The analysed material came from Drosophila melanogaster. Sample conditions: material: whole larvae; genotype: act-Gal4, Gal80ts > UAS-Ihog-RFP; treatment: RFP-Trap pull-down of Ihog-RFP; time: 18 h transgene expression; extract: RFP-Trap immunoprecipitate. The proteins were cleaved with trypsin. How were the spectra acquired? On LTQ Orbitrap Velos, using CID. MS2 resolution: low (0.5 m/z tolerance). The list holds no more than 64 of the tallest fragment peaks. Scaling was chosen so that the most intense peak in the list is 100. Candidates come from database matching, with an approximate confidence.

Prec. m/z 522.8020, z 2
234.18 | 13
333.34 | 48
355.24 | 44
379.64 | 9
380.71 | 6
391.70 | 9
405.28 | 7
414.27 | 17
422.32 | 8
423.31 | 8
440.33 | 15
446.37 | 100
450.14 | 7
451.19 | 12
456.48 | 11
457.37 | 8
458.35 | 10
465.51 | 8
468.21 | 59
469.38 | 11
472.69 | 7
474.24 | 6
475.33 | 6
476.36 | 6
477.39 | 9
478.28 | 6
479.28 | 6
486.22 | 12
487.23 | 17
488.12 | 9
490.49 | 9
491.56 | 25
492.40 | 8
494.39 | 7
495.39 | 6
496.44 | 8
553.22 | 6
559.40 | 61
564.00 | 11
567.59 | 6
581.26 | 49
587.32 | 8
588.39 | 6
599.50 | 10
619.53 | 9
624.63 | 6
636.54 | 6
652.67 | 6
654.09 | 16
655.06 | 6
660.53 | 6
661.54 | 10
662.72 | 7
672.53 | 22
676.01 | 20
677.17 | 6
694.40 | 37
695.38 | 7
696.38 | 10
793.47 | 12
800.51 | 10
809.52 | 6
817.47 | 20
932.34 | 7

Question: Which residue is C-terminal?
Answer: The residue is lysine (K).

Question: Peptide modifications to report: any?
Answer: Nope.

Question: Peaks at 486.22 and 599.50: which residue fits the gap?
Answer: That is a gap of 113.28, so it matches leucine or isoleucine (L/I) (residue mass 113.08).

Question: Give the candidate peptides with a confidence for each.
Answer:
  EDQLLIVSK (0.99)

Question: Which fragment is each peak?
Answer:
- y2, 234.18
- y3, 333.34
- b3-H2O, 355.24
- y4, 446.37
- b4-H2O, 468.21
- b4-H2O+i, 469.38
- b4, 486.22
- y5, 559.40
- b5-H2O, 581.26
- b5, 599.50
- y6, 672.53
- b6-H2O, 694.40
- b7-H2O, 793.47
- y7, 800.51

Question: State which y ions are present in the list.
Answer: y2, y3, y4, y5, y6 and y7.

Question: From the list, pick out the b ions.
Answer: b4 and b5.

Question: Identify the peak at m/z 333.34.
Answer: Peak m/z 333.34 -> y3: the last 3 residues (VSK), charge 1+.